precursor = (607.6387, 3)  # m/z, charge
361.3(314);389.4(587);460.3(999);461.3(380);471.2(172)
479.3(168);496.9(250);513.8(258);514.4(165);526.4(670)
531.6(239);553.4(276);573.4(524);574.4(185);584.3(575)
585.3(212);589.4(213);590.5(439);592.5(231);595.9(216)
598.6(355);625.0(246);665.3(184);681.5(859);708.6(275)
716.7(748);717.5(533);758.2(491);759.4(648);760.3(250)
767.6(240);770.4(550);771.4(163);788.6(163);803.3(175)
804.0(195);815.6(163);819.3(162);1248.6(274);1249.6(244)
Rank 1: LNDQIGEYEGEIATLR 0.99
Modifications: none; Monoisotopic mass: 1819.8952 Da; Error: -0.5 ppm; Bond coverage: 8 of 15; Neutral mass: 1819.894 Da; Residues the ladder does not order: L1-Q4, G6-E7, Y8-E9, G10-E11, L15-R16
Annotated peaks: 389.4 [y3]; 460.3 [y4]; 461.3 [y4 M+1]; 471.2 [b4]; 526.4 [y9^2]; 531.6 [b9^2]; 573.4 [y5]; 574.4 [y5 M+1]; 584.3 [b5]; 585.3 [b5 M+1]; 625.0 [b11^2]; 681.5 [b12^2]; 716.7 [b13^2]; 759.4 [y7]; 760.3 [y7 M+1]; 767.6 [b14^2]; 770.4 [b7]; 771.4 [b7 M+1]; 788.6 [y14-H2O^2]; 1248.6 [b11]; 1249.6 [b11 M+1]

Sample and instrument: The sample was sourced from Magallana gigas. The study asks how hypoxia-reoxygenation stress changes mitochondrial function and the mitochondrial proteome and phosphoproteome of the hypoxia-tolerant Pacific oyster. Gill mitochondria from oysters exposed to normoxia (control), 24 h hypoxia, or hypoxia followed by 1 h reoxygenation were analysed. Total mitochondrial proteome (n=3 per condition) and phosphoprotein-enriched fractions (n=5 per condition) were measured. Recorded for this sample: material: gill mitochondria; extract: phosphoprotein-enriched mitochondrial proteins. The protease here was trypsin. The fragment scans are low resolution (about ±0.5 m/z).